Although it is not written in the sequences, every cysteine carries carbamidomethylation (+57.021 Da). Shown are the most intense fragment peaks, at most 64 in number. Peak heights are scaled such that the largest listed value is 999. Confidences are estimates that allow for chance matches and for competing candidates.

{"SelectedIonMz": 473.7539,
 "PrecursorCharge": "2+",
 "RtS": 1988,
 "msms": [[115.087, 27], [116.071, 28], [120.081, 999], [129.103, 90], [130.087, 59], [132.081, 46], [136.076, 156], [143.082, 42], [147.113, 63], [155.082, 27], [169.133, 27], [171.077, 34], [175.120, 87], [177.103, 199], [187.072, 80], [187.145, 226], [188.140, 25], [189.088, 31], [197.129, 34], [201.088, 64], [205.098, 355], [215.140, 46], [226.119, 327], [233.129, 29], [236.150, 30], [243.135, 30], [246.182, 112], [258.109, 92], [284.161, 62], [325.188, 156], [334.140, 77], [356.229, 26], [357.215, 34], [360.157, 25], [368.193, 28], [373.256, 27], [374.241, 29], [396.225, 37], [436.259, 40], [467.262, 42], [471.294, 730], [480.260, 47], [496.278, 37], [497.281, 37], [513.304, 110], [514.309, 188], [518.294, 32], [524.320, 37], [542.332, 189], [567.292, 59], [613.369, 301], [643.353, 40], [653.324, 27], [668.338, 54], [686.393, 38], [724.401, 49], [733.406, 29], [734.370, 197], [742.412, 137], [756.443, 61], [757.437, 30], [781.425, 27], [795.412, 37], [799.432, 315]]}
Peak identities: 147.113 (y1) | 246.182 (y2) | 374.241 (y3) | 471.294 (y4) | 236.150 (y4²⁺) | 542.332 (y5) | 613.369 (y6) | 742.412 (y7) | 799.432 (y8) | 205.098 (b2) | 334.140 (b3) | 129.103 (y1-H2O) | 130.087 (y1-NH3) | 356.229 (y3-H2O) | 357.215 (y3-NH3) | 724.401 (y7-H2O) | 781.425 (y8-H2O) | 177.103 (a2) | 115.087 (AA-CO internal) | 143.082 (AA internal) | 187.072 (GE internal) | 201.088 (EA internal) | 226.119 (PQ internal) | 258.109 (GEA internal) | 325.188 (PQV internal) | 368.193 (AAPQ internal) | 396.225 (APQV internal) | 120.081 (F immonium)
Putative peptide: FGEAAPQVK 99%
Molecular formula: C43H67N11O13; Calculated mass: 945.4920 Da; Error: +1.3 ppm; Protein match: Coiled-coil domain-containing protein 120 (CCDC120, Q96HB5); Residues: 20-28; Organism: Homo sapiens; Measured neutral mass: 945.493 Da; Residues whose order the peaks leave open: none

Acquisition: The sample is from Homo sapiens. Fragmentation: HCD.